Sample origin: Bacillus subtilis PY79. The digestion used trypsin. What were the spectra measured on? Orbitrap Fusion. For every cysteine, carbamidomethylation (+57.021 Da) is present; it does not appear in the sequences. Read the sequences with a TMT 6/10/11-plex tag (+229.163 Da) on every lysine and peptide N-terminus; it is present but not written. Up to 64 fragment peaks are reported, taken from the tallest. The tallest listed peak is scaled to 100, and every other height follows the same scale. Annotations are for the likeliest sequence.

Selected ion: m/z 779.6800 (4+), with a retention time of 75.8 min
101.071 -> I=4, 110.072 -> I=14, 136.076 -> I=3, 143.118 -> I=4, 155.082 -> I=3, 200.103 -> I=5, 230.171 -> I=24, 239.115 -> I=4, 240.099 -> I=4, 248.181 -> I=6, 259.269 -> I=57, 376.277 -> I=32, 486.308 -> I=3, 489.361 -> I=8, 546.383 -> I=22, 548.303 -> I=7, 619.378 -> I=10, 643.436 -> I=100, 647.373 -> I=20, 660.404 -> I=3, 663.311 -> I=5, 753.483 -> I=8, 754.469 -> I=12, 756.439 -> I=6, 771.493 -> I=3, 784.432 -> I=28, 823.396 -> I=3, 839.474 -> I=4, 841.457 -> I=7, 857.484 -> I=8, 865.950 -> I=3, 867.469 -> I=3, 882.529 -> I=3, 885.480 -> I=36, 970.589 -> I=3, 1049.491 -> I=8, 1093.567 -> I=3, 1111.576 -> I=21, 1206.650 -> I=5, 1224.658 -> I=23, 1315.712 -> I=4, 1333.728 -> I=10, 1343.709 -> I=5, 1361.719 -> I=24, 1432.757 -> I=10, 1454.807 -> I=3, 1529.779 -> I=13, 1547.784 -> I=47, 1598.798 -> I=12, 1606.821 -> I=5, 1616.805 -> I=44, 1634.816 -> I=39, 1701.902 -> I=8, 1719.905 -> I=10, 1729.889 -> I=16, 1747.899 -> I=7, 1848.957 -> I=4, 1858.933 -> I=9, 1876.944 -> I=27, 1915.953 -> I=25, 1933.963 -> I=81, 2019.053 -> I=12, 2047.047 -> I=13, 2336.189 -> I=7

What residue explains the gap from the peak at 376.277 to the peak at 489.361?
The step is 113.084; leucine or isoleucine (L/I) has residue mass 113.084 and matches it.

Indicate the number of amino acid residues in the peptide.
26 residues.

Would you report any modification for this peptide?
No modification to report.

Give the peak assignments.
immonium Q at 101.071, immonium H at 110.072, PG internal at 155.082, AQ internal at 200.103, cleaved tag at 230.171, HT internal at 239.115, y1 at 376.277, y2 at 489.361, y3 at 546.383, b4 at 548.303, a5 at 619.378, y4 at 643.436, b5 at 647.373, PELHAD internal at 663.311, y5-NH3 at 754.469, a6 at 756.439, y5 at 771.493, b6 at 784.432, a7 at 857.484, b7-H2O at 867.469, y6-NH3 at 882.529, b7 at 885.480, y7 at 970.589, b9-H2O at 1093.567, b9 at 1111.576, b10-H2O at 1206.650, b10 at 1224.658, a11 at 1333.728, b11-H2O at 1343.709, b11 at 1361.719, b12 at 1432.757, b13-H2O at 1529.779, b13 at 1547.784, a14 at 1606.821, b14-H2O at 1616.805, b14 at 1634.816, a15 at 1719.905, b15-H2O at 1729.889, b15 at 1747.899, a16 at 1848.957, b16-H2O at 1858.933, b16 at 1876.944, b17-H2O at 1915.953, b17 at 1933.963, a18 at 2019.053, b18 at 2047.047

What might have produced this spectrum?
{"FGGGVHTPELHADSLEGLVAQQPGIK": "near certain, 99%"}

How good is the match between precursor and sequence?
A theoretical m/z of 779.6790 puts the error at +1.3 ppm.

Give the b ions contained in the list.
b4, b5, b6, b7, b9, b10, b11, b12, b13, b14, b15, b16, b17 and b18.